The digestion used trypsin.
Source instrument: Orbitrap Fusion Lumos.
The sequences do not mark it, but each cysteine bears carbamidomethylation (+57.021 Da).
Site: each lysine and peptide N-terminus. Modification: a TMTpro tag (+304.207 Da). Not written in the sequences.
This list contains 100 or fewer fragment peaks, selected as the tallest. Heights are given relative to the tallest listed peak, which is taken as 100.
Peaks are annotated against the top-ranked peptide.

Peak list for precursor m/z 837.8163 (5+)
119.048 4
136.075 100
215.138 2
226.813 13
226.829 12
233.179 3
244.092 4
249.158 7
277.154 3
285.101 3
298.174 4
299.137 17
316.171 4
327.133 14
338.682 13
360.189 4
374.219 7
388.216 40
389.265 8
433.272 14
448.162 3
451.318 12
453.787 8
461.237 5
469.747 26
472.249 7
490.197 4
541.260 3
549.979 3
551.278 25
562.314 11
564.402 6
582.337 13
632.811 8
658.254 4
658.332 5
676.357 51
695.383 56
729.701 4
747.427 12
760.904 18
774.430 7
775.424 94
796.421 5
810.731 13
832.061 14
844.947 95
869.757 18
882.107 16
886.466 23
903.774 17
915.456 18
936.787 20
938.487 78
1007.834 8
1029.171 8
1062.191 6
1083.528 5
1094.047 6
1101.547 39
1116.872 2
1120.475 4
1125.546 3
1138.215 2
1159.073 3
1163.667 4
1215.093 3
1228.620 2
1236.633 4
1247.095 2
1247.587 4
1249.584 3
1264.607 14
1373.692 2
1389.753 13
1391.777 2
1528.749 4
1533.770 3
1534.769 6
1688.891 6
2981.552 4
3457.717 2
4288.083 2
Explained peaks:
136.075	imm Y
215.138	IT internal
244.092	EN internal
249.158	YI-28 internal
277.154	YI internal
285.101	HM(ox) internal
299.137	YY-28 internal
327.133	YY internal
389.265	y4^2
433.272	b1
448.162	YHM(ox) internal
451.318	y1
453.787	y5^2
490.197	YYY internal
541.260	YYIT internal
562.314	b2
582.337	y8^2
658.332	y15^3
676.357	b3
695.383	y10^2
747.427	a4
760.904	y11^2
775.424	b4
796.421	y12^2
844.947	y13^2
936.787	y22^3
938.487	b5
1101.547	b6
1125.546	y17^2
1163.667	y8
1215.093	y19-64^2
1247.095	y19^2
1247.587	b7-17
1264.607	b7
1389.753	y10
1688.891	y13
Proposed peptide: QENVYYYITTLNENYHM(ox)PAMPEGAEEGIRK
Confidence: very high
Competing matches: none
Molecular formula: C173[13C]14H284N42[15N]4O58S2
Theoretical neutral mass: 4184.0480 Da
Explained intensity: 65%
Bonds covered: 19 of 29
Precursor neutral mass: 4184.045 Da
Order not shown by the fragments: T9-L11, N12-E13, N14-Y15, H16-M17, P21-E22, G23-E25, G27-R29